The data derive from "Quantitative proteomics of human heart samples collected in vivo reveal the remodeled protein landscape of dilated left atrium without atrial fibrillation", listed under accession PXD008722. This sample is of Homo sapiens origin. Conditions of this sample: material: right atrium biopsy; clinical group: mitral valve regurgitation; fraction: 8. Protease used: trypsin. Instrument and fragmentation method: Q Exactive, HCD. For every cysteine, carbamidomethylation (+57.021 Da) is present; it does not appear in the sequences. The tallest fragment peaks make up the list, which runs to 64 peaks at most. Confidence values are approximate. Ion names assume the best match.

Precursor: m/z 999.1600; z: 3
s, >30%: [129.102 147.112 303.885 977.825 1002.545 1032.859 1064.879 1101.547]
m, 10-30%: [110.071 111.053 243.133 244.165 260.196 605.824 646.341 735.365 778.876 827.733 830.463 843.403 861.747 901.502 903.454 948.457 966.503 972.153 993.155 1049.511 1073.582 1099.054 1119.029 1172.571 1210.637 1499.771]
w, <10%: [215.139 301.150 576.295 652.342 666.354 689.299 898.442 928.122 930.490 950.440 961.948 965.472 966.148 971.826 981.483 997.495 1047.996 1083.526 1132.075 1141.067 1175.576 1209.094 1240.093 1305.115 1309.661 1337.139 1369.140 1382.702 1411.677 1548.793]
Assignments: {"Imm-H": 110.071, "y1-18": 129.102, "y1": 147.112, "y2": 260.196, "b3": 301.150, "y11^2": 605.824, "y5": 646.341, "b6": 652.342, "y14^2": 735.365, "y15^2": 778.876, "y7": 830.463, "y16^2": 843.403, "b8": 898.442, "y8": 901.502, "y26^3": 928.122, "y18^2": 950.440, "b18^2": 961.948, "precursor-64^3": 977.825, "precursor-18^3": 993.155, "y9": 1002.545, "b20^2": 1047.996, "y20^2": 1049.511, "y10": 1073.582, "b21^2": 1083.526, "y21^2": 1099.054, "b22^2": 1119.029, "y22^2": 1172.571, "b23^2": 1175.576, "y11": 1210.637, "b24^2": 1240.093, "y13": 1382.702}
ID: VNSLTHM[+15.9949]VVVVDESSGDHATAALEEQLK, probability 0.99
Molecular formula: C126H207N35O47S
Monoisotopic mass: 2994.4604 Da
Precursor mass error: -0.8 ppm
Matched intensity: 50%
Source protein: Dystrophin (DMD, P11532)
Measured neutral mass: 2994.458 Da